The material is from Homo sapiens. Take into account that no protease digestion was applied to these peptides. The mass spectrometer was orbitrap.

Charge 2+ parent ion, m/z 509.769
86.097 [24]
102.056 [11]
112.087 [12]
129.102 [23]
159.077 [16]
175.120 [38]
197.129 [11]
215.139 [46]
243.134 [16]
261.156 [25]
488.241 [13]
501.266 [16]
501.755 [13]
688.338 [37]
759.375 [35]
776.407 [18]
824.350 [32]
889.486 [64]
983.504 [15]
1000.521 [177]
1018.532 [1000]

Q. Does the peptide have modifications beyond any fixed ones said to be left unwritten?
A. Negative.

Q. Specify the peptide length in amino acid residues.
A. Peptide length = 9 residues.

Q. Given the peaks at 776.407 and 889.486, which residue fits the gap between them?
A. That is a gap of 113.079, so it matches leucine or isoleucine (L/I) (residue mass 113.084).

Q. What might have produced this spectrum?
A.
#1 ELASSERAR, 99%

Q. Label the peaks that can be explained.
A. 86.10 = imm. L/I, 102.06 = a1, 112.09 = imm. R-NH3, 175.12 = y1, 215.14 = a2, 243.13 = b2, 488.24 = b5, 501.27 = parent-NH3²⁺, 688.34 = y6-NH3, 759.38 = y7-NH3, 776.41 = y7, 889.49 = y8, 1018.53 = parent